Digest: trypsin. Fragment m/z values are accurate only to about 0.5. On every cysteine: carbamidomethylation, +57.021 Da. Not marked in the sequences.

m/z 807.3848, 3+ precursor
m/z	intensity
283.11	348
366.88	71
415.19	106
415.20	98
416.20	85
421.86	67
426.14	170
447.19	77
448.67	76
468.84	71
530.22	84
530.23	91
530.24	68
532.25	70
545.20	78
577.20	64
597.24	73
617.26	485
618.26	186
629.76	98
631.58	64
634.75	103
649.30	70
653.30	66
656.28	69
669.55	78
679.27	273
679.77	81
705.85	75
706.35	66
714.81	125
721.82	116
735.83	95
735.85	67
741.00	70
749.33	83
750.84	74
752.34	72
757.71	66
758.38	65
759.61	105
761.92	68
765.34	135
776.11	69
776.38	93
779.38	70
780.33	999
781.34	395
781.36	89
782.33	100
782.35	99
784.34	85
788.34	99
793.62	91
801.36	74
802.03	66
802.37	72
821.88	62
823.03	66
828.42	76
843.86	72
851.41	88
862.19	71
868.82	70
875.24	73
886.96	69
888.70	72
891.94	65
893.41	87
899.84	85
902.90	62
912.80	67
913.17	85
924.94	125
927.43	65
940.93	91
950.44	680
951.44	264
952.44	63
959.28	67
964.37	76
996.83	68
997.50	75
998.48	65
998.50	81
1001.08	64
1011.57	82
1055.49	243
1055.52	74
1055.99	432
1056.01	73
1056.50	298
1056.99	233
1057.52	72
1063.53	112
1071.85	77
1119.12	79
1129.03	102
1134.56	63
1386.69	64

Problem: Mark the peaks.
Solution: y4 at 415.19 | y5 +D at 530.23 | y6 +S at 617.26 | y7 +Y at 780.33 | y8 +I at 893.41 | y8^2+ at 447.19 | y9 +G at 950.44 | y10 +L at 1063.53 | y10^2+ at 532.25 | y11 +A at 1134.56 | y16^2+ at 851.41 | y17^2+ +F at 924.94 | y19^2+ +DF at 1055.99 | b3 +YFD at 426.14 | b11^2+ at 679.27 | b12^2+ +L at 735.83 | b10-H2O^2+ at 634.75 | a2 at 283.11 | y6 iso1 at 618.26 | y7 iso1 at 781.34 | y9 iso1 at 951.44

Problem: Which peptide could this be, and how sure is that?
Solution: YFDFFVGHSWALGIYSDPNGK
Probability: 99%

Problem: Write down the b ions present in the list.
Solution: b3, b11 and b12.